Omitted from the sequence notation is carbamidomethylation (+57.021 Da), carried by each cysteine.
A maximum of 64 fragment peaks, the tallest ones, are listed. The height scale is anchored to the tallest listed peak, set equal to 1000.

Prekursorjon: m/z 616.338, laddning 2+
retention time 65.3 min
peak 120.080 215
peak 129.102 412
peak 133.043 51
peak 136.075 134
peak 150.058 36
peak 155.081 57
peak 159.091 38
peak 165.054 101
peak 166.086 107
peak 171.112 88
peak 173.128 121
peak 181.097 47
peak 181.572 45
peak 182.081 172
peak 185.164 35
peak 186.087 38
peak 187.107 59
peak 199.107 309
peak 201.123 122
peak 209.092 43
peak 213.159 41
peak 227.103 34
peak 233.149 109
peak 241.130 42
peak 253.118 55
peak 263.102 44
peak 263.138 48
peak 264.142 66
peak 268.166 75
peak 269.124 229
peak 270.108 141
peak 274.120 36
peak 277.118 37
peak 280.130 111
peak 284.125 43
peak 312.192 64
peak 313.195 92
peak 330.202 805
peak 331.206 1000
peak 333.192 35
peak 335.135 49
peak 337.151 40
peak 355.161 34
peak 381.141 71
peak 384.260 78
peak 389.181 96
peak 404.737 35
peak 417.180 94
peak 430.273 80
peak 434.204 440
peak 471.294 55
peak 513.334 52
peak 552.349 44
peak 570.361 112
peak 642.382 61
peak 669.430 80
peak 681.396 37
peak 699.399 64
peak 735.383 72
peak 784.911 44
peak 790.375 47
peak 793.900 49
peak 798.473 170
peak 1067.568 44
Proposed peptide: GVKVSVVEPGNF
Certainty: 0.99
PTMs: none
Theoretical neutral mass: 1230.6608 Da
Explained intensity: 32%
Backbone bonds with an ion: 8 of 11
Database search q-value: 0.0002
From protein: D-beta-hydroxybutyrate dehydrogenase, mitochondrial (BDH1, Q02338)
Position in protein: 230-241
Protein's organism: Homo sapiens
Observed mass: 1230.661 Da
Order not shown by the fragments: G1-V4
Peaks accounted for:
- 120.080: immonium F
- 129.102: a2
- 166.086: y1
- 263.102: y2-NH3
- 268.166: b3-NH3
- 269.124: int PGN
- 280.130: y2
- 284.125: int EPG
- 337.151: y3
- 384.260: b4
- 417.180: y4-NH3
- 434.204: y4
- 471.294: b5
- 552.349: b6-H2O
- 570.361: b6
- 669.430: b7
- 798.473: b8

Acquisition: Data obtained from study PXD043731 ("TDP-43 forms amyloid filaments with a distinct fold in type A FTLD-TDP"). Organism of origin: Homo sapiens. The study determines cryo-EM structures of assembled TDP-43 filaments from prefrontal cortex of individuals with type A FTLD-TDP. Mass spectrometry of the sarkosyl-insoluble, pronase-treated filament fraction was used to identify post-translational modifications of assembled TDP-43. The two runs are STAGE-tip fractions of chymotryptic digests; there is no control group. Proteolysis: chymotrypsin. Spectra were acquired by HCD fragmentation; the instrument was Orbitrap Eclipse.